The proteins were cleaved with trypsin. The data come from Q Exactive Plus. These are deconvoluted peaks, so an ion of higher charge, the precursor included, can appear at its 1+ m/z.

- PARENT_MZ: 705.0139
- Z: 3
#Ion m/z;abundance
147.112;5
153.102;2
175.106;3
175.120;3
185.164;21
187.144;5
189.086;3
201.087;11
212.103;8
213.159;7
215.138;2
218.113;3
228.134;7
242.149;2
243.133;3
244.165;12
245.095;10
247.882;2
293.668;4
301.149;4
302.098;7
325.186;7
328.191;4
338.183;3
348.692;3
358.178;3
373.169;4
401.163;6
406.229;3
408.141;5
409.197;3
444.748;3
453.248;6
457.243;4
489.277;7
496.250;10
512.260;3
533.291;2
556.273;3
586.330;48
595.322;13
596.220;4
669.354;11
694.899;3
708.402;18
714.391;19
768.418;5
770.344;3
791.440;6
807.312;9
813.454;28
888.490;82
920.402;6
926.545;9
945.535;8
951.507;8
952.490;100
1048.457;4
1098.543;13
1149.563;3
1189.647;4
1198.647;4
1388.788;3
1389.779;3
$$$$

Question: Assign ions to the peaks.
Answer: 952.490 y8, 888.490 y8-CH4SO, 708.402 y6, 595.322 y5, 496.250 y4, 807.312 b7, 325.186 internal PNI, 453.248 internal PNIQ, 920.402 b8, 791.440 y7-CH4SO, 408.141 internal YED, 596.220 b5, 1048.457 b9, 358.178 internal IPM[+15.9949], 338.183 y2, 175.120 y1, 189.086 b2, 533.291 y9²⁺

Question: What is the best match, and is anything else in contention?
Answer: STYEDPNIQIPM[+15.9949]IVASYR
Match probability: 99%
Could also be: none

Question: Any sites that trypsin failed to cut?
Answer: Missed cleavages: none.

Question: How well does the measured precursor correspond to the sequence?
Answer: Expected m/z 705.0139; deviation +0.1 ppm.